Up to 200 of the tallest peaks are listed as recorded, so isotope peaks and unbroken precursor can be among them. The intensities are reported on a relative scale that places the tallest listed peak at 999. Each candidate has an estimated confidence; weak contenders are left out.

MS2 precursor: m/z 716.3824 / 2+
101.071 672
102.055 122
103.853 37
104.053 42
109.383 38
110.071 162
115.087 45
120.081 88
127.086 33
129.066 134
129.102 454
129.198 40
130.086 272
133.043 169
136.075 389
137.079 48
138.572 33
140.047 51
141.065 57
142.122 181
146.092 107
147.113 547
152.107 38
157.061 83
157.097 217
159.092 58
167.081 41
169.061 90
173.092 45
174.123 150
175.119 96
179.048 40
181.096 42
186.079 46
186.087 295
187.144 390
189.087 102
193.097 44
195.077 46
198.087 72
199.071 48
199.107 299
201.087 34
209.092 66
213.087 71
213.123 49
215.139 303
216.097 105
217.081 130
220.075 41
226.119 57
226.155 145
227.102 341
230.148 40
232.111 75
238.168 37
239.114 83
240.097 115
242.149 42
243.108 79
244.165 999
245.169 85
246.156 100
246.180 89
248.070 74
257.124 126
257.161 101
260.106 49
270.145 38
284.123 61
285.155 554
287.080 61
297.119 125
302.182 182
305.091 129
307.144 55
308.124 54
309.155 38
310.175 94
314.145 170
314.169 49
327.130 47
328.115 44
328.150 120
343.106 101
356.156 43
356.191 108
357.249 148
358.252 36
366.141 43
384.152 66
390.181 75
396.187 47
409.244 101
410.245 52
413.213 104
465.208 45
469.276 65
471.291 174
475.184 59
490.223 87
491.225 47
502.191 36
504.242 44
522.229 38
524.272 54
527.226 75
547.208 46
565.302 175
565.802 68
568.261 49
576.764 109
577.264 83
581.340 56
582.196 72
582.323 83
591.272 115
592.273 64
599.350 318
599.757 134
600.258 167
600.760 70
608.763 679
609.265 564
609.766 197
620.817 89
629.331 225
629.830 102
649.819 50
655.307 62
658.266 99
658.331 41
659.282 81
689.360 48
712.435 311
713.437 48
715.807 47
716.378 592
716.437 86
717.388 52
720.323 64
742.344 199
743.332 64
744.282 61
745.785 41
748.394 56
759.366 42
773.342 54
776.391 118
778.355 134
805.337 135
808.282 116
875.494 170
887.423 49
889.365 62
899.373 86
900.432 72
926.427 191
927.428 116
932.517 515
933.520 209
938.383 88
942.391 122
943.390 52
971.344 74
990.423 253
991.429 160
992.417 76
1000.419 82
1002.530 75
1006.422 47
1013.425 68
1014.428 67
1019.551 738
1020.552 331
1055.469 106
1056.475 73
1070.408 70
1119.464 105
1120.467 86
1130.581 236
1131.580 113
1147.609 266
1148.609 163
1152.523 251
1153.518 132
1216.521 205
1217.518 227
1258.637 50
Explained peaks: y1 +K (147.113), y2 +P (244.165), y3 +L (357.249), y4 +N (471.291), y5 +Q (599.350), y6 +I (712.435), y7 +Y (875.494), y8 +G (932.517), y9 +S (1019.551), y10 +Q (1147.609), b2 +VG (157.097), b3 +Q (285.155), b4 +Q (413.213), b7 +SGY (720.323), y1-17 (130.086), y2-18 (226.155), y5-17 (582.323), y9-17 (1002.530), y10-17 (1130.581), y10-18(2+) (565.302), y11-17 (1258.637), y11-18(2+) (629.331), y12-17(2+) (658.331), b4-17 (396.187), a2 (129.102), a3 (257.161), p(2+) (716.378), int. SGY (308.124), int. GQQ (314.145), int. IQN (356.191), int. IQNL (469.276), Imm-Q (101.071), Imm-Y (136.075), Imm-Y+i (137.079), y2+i (245.169), y3+i (358.252), y10-18(2+)+i (565.802), y11-18(2+)+i (629.830), y6+i (713.437), y8+i (933.520), y9+i (1020.552), y10-17+i (1131.580), y10+i (1148.609)
Shortlist:
- VGQQSGYIQNLPK, 0.99
PTMs: none | Molecular formula: C63H102N18O20 | Monoisotopic mass: 1430.7518 Da | Intensity explained: 42% | Cleavages seen: 11 of 12 | Neutral mass: 1430.750 Da

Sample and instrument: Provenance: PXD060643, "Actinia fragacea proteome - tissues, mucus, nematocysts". Sample organism: Actinia fragacea. Experimental condition: extract: SDT buffer protein extract, trypsin digest. The peptides come from proteins digested with trypsin. The experiment used Q Exactive HF as its mass spectrometer.